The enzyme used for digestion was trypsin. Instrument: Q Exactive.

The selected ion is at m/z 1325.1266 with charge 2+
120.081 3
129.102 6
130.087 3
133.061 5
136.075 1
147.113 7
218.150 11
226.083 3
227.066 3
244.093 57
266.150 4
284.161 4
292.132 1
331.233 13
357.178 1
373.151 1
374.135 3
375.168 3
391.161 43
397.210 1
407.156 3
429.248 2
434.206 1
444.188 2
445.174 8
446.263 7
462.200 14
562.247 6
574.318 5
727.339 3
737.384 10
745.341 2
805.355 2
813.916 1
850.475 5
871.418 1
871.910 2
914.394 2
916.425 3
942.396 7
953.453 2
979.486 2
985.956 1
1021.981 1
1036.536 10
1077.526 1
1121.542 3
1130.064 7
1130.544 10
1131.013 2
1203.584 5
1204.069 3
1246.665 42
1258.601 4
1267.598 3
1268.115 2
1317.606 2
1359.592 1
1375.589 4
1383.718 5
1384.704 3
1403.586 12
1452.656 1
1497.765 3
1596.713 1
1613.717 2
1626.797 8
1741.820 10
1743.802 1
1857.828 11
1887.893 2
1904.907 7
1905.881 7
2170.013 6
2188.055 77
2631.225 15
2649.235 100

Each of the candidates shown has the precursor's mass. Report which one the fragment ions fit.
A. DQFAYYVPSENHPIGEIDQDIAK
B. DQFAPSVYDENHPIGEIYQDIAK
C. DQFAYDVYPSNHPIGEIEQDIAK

Answer B: DQFAPSVYDENHPIGEIYQDIAK.

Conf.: very high, 99%
Fragment assignments: 147.113 = y1, 218.150 = y2, 331.233 = y3, 446.263 = y4, 574.318 = y5, 737.384 = y6, 850.475 = y7, 1036.536 = y9, 1246.665 = y11, 1383.718 = y12, 1497.765 = y13, 1626.797 = y14, 813.916 = y14^2, 1741.820 = y15, 871.418 = y15^2, 1904.907 = y16, 2188.055 = y19, 1130.064 = y20^2, 1203.584 = y21^2, 1267.598 = y22^2, 244.093 = b2, 391.161 = b3, 462.200 = b4, 745.341 = b7, 1403.586 = b12, 1613.717 = b14, 129.102 = y1-H2O, 130.087 = y1-NH3, 1887.893 = y16-NH3, 2170.013 = y19-H2O, 1121.542 = y20-NH3^2, 1258.601 = y22-H2O^2, 226.083 = b2-H2O, 227.066 = b2-NH3, 373.151 = b3-H2O, 374.135 = b3-NH3, 444.188 = b4-H2O, 445.174 = b4-NH3, 727.339 = b7-H2O, 1596.713 = b14-NH3, 434.206 = a4, 1375.589 = a12, 2649.235 = p, 266.150 = int(PSV-H2O), 284.161 = int(PSV), 292.132 = int(YQ), 357.178 = int(QDI), 397.210 = int(PIGE), 407.156 = int(YQD), 562.247 = int(PSVYD), 120.081 = Imm-F, 136.075 = Imm-Y